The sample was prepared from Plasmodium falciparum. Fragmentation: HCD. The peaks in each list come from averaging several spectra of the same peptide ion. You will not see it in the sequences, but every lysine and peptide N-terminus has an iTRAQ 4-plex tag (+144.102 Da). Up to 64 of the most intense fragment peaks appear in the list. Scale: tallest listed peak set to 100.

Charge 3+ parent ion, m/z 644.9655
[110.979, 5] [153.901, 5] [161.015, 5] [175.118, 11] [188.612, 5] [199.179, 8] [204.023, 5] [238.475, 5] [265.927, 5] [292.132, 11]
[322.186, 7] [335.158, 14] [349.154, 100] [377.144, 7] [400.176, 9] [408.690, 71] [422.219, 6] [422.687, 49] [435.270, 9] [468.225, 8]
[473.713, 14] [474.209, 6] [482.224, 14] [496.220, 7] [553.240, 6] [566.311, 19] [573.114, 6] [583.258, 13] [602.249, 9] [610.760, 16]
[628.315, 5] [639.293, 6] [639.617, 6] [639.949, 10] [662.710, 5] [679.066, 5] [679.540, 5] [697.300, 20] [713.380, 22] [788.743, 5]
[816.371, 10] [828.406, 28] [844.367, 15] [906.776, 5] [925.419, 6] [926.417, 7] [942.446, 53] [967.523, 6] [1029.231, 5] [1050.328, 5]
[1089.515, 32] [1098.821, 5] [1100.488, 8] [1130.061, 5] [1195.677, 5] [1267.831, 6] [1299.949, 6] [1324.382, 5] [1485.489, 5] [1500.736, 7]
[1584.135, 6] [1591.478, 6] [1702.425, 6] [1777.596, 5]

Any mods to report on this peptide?
None.

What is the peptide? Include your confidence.
1. GEHDNFFNDFMLFR (confidence 99%)

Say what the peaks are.
349.15 b5++, 942.45 y7, 422.69 b6++, 1089.52 y8, 828.41 y6, 713.38 y5, 697.30 b5, 566.31 y4, 610.76 b9++, 844.37 b6, 583.26 b4, 292.13 b4++, 175.12 y1, 816.37 a6, 639.95 precursor-NH3+++ 2nd isotope, 602.25 b9-NH3++, 435.27 y3, 377.14 DNF internal, 926.42 y7-NH3 isotope, 496.22 b7++, 322.19 y2, 925.42 y7-NH3, 639.29 precursor-NH3+++, 553.24 b8++, 639.62 precursor-NH3+++ isotope

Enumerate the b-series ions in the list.
b4, b5, b6, b7, b8 and b9.

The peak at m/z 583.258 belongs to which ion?
The peak at m/z 583.258 is b4: the first 4 residues (GEHD), charge 1+.